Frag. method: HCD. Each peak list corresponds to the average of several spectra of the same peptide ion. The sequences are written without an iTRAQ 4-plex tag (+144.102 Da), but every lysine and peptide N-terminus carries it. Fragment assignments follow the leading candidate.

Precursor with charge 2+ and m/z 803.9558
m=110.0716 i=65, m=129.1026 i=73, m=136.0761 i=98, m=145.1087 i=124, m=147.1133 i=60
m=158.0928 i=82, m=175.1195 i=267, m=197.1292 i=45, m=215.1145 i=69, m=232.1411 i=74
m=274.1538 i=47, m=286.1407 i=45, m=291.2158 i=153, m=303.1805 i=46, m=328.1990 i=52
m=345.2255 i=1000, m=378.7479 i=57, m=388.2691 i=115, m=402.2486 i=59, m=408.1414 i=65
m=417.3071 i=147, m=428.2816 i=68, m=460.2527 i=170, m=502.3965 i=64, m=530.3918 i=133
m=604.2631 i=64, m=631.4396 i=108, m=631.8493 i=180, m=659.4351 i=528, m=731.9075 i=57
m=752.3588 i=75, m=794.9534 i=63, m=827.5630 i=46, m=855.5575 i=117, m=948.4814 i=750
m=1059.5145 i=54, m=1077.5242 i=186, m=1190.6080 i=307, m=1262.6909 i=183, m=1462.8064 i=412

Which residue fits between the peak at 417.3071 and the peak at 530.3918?
Between the peaks lies a gap of 113.0847, matching leucine or isoleucine (L/I), for which the residue mass is 113.0841.

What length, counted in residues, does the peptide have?
11 residues in total.

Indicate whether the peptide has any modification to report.
No, there is none to report.

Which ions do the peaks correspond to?
136.0761: immonium Y | 145.1087: tag ion | 158.0928: y1-NH3+ | 175.1195: y1+ | 197.1292: int. PV | 215.1145: y2-NH3+ | 232.1411: y2+ | 286.1407: int. DLG | 328.1990: y3-NH3+ | 345.2255: y3+ | 408.1414: int. YED | 417.3071: b1+ | 428.2816: b5++ | 460.2527: y4+ | 502.3965: a2+ | 530.3918: b2+ | 604.2631: int. PVYED | 631.4396: a3+ | 631.8493: b8++ | 659.4351: b3+ | 752.3588: y6+ | 794.9534: precursor-H2O++ | 827.5630: a5+ | 855.5575: b5+ | 948.4814: y8+ | 1059.5145: y9-H2O+ | 1077.5242: y9+ | 1190.6080: y10+ | 1262.6909: b8+

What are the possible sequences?
- KLEPVYEDLGR (firm)

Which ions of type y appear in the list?
y1, y2, y3, y4, y6, y8, y9 and y10.

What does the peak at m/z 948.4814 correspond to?
m/z 948.4814 is assigned as y8+, that is, the last 8 residues (PVYEDLGR), charge 1+.

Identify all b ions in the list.
b1, b2, b3, b5 and b8.